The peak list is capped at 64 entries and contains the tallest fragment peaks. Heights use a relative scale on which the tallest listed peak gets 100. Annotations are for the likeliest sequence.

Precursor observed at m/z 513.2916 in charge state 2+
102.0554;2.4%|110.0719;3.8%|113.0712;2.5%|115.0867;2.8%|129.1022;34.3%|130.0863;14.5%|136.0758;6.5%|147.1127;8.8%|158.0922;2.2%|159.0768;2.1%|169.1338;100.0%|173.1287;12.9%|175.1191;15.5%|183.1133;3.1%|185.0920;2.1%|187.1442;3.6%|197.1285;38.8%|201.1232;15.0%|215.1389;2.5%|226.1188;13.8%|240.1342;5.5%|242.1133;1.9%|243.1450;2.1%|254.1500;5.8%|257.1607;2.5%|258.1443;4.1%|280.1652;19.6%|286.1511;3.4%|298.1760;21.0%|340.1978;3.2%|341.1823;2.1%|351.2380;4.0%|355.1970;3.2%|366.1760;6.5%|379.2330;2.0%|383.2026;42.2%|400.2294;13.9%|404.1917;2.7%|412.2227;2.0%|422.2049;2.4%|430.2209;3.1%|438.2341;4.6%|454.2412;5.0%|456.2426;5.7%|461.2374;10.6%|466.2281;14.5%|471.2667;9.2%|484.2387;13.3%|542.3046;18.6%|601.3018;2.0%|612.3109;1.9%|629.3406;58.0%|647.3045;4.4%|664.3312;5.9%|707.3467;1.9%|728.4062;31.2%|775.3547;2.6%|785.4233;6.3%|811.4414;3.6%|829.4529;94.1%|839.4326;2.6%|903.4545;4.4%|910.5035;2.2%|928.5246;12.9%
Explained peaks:
  158.0922 y(1)-NH3
  159.0768 int SA
  169.1338 a(2)
  173.1287 int VT-CO
  175.1191 y(1)
  183.1133 int VT-H2O
  197.1285 b(2)
  201.1232 int VT
  226.1188 int PQ
  240.1342 int AAP
  258.1443 int VSA
  280.1652 b(3)-H2O
  286.1511 y(2)-NH3
  298.1760 b(3)
  379.2330 b(4)-H2O
  383.2026 y(3)-NH3
  400.2294 y(3)
  454.2412 y(4)-NH3
  471.2667 y(4)
  542.3046 y(5)
  612.3109 y(6)-NH3
  629.3406 y(6)
  728.4062 y(7)
  811.4414 y(8)-H2O
  829.4529 y(8)
  910.5035 y(9)-H2O
  928.5246 y(9)
Peptide call: PVTVSAAPQR (prob. 0.99)
Elemental formula: C44H76N14O14 | Precursor error: +2.0 ppm | Matched intensity: 73% | Bonds covered: 8 of 9 | Source protein: MvaT DNA-binding domain-containing protein (PA2667, Q9I0H1) | Position in protein: 63-72 | Measured neutral mass: 1024.569 Da | Order not shown by the fragments: P8-Q9

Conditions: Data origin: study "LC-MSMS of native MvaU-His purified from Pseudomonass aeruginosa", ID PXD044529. Origin (species): Pseudomonas aeruginosa PAO1. The sample: strain: MPAO1 mvaU-His; material: purified MvaU-His protein (gel band). Digestion protease: trypsin. Tandem mass spectra were obtained on Q Exactive.